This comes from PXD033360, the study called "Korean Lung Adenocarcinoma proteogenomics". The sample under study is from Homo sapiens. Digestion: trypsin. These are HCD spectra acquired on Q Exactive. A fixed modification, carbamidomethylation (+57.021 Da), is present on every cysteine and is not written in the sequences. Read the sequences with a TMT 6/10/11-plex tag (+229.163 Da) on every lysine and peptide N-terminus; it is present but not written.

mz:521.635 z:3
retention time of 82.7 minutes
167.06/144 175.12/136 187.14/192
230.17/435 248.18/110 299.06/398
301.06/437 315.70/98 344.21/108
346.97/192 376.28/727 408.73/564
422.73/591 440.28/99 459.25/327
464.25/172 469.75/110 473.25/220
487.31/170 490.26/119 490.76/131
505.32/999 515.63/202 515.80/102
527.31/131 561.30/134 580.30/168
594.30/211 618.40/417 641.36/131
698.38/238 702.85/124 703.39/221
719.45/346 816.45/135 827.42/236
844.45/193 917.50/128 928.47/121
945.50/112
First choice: RASNGETLEK
Confidence: 0.90
Other candidates: none in contention
Modified residues: only the fixed ones
Molecular formula: C60[13C]8H117N17[15N]2O22
Calculated mass: 1561.8830 Da
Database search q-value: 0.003
Neutral mass: 1561.883 Da
Residues whose order the peaks leave open: R1-E6
Marked peaks:
167.06/144(?) 175.12/136(?) 187.14/192(?)
230.17/435(tag ion) 248.18/110(?) 299.06/398(?)
301.06/437(?) 315.70/98(?) 344.21/108(?)
346.97/192(?) 376.28/727(y1+) 408.73/564(?)
422.73/591(b6++) 440.28/99(b2-NH3+) 459.25/327(?)
464.25/172(b7-H2O++) 469.75/110(?) 473.25/220(b7++)
487.31/170(y2-H2O+) 490.26/119(?) 490.76/131(?)
505.32/999(y2+) 515.63/202(p-H2O+++) 515.80/102(?)
527.31/131(b3-NH3+) 561.30/134(?) 580.30/168(?)
594.30/211(?) 618.40/417(y3+) 641.36/131(b4-NH3+)
698.38/238(b5-NH3+) 702.85/124(?) 703.39/221(?)
719.45/346(y4+) 816.45/135(a6+) 827.42/236(b6-NH3+)
844.45/193(b6+) 917.50/128(a7+) 928.47/121(b7-NH3+)
945.50/112(b7+)